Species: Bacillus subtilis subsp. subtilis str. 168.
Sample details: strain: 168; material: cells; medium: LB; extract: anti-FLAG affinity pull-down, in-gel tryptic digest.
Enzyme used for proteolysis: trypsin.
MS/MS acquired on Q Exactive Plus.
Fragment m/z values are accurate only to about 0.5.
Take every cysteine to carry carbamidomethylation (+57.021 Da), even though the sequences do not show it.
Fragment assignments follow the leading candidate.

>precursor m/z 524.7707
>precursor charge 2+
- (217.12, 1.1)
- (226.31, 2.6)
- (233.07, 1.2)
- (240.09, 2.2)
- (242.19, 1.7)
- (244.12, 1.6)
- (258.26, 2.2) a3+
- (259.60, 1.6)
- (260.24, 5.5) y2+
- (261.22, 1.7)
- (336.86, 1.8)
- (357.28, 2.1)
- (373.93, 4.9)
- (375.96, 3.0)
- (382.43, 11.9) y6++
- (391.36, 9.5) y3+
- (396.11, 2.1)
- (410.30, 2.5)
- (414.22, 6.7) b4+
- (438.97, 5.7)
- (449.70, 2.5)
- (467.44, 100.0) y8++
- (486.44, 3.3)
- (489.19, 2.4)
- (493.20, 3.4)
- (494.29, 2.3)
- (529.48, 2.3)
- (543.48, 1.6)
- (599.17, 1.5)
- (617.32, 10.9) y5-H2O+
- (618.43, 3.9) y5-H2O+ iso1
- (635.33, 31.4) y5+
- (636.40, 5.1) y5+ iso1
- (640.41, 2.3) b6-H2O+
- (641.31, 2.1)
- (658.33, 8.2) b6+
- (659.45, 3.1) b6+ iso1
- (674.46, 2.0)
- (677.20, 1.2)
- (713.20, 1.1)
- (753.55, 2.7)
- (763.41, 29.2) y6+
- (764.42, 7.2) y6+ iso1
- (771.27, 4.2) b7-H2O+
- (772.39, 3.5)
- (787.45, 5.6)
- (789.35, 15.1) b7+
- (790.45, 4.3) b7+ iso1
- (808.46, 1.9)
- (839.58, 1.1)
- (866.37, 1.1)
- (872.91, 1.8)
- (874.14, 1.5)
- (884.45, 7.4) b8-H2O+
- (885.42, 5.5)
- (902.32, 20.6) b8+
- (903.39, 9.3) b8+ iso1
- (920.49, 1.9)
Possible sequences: {"N(+0.98)GIKDEMIK": 0.98}
Formula: C44H77N11O16S
Theoretical neutral mass: 1047.5270 Da
Matched intensity: 77%
Backbone bonds with an ion: 6 of 8
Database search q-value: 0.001
Source protein: Type II restriction enzyme BsuMI component YdiS (ydiS, O34885)
Species: Bacillus subtilis
Precursor neutral mass: 1047.527 Da
Stretches of unproven order: G2-I3, D5-E6